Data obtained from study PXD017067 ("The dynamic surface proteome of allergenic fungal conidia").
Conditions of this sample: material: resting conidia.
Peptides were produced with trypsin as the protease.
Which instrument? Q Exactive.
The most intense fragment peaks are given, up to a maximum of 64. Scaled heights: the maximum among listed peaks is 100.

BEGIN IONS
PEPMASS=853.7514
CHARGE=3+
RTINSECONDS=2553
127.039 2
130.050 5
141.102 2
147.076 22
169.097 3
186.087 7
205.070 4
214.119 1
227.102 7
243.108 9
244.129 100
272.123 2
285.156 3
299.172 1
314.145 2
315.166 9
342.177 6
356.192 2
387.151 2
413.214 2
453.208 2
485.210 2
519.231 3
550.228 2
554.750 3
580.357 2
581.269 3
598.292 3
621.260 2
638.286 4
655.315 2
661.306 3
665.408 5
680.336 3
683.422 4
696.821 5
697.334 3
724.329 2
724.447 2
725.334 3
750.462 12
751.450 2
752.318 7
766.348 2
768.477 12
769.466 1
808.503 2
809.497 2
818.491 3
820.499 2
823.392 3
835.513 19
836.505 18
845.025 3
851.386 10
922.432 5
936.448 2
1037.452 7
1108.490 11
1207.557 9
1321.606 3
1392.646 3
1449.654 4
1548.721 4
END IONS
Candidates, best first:
  DGVDVEHVADAVNAGVLGNANQVAPQ (confidence 99%)
Elemental formula: C107H171N33O40
Calculated mass: 2558.2361 Da
Mass error: -1.5 ppm
Specificity: one end was not made by the enzyme
Ions assigned: y1-NH3 130.05; AP-CO internal 141.10; y1 147.08; AP internal 169.10; NA internal 186.09; VN internal 214.12; y2-NH3 227.10; NQ internal 243.11; y2 244.13; b3 272.12; AVN internal 285.16; QVA internal 299.17; ANQ internal 314.15; y3 315.17; NQV internal 342.18; AVNA internal 356.19; b4 387.15; ANQV internal 413.21; b10²⁺ 519.23; b11²⁺ 554.75; b13²⁺ 661.31; b14²⁺ 696.82; a7 724.33; b15²⁺ 725.33; b7 752.32; b16-NH3²⁺ 766.35; a8 823.39; b8 851.39; b9 922.43; b10 1037.45; b11 1108.49; b12 1207.56; b13 1321.61; b14 1392.65; b15 1449.65; b16 1548.72